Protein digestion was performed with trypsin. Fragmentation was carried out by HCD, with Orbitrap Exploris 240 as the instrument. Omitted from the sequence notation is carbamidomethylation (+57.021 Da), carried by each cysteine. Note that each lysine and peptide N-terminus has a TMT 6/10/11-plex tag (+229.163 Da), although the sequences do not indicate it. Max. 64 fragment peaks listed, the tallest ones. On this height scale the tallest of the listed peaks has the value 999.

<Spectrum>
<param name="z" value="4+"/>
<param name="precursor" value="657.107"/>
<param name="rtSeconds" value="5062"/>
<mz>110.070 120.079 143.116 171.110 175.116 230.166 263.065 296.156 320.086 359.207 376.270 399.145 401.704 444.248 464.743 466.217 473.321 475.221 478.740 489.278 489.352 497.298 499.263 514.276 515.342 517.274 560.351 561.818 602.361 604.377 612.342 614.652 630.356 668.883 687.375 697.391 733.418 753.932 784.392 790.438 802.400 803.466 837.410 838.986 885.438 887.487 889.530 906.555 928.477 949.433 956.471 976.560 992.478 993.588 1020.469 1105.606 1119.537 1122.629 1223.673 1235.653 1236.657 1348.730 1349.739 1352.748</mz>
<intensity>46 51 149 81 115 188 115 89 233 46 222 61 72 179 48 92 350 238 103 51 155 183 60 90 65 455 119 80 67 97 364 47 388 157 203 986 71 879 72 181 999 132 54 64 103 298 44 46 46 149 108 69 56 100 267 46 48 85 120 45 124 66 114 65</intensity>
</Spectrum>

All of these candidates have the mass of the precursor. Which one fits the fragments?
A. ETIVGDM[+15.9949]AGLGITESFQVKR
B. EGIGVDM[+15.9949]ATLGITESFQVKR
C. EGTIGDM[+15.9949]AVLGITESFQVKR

C, that is, EGTIGDM[+15.9949]AVLGITESFQVKR. Matched b and y ions per candidate: 13 for A, 14 for B and 21 for C.

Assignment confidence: near certain, 99%
Identified fragments:
| m/z | ion |
|---|---|
| 175.116 | y1 |
| 906.555 | y5 |
| 993.588 | y6 |
| 497.298 | y6^2 |
| 1122.629 | y7 |
| 561.818 | y7^2 |
| 1223.673 | y8 |
| 612.342 | y8^2 |
| 668.883 | y9^2 |
| 697.391 | y10^2 |
| 753.932 | y11^2 |
| 803.466 | y12^2 |
| 838.986 | y13^2 |
| 359.207 | b1 |
| 517.274 | b3 |
| 630.356 | b4 |
| 687.375 | b5 |
| 802.400 | b6 |
| 949.433 | b7 |
| 1020.469 | b8 |
| 1119.537 | b9 |
| 515.342 | y2-NH3 |
| 889.530 | y5-NH3 |
| 976.560 | y6-NH3 |
| 499.263 | b3-H2O |
| 784.392 | b6-H2O |
| 885.438 | b7-CH4SO |
| 956.471 | b8-CH4SO |
| 489.278 | a3 |
| 602.361 | a4 |
| 992.478 | a8 |
| 143.116 | int(IG-CO) |
| 171.110 | int(IG) |
| 263.065 | int(DM[+15.9949]) |
| 320.086 | int(GDM[+15.9949]) |
| 120.079 | immonium F |
| 230.166 | tag ion |